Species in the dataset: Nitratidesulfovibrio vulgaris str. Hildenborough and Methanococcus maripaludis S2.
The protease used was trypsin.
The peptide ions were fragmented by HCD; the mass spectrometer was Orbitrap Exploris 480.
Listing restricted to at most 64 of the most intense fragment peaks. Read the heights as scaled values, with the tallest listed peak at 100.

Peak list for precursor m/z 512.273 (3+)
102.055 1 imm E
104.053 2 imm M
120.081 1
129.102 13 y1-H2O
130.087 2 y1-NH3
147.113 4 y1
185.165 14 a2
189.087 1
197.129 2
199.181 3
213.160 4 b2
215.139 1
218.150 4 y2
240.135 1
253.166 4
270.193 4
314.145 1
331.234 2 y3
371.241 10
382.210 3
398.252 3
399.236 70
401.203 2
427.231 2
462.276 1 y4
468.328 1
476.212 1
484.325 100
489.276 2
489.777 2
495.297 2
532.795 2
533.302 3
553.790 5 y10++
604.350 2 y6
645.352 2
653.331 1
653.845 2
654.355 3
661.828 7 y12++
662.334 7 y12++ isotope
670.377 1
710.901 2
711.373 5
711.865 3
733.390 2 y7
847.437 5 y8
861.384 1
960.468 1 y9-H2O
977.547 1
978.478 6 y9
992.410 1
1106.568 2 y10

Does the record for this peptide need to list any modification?
Nope.

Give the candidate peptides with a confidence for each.
IVSEKMNEAAMIAK
Confidence in the match: very high
Lower-ranked matches: none

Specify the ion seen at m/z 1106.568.
It is y10 at m/z 1106.568: the last 10 residues (KMNEAAMIAK), charge 1+.

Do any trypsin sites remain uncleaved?
n = 1; after K5.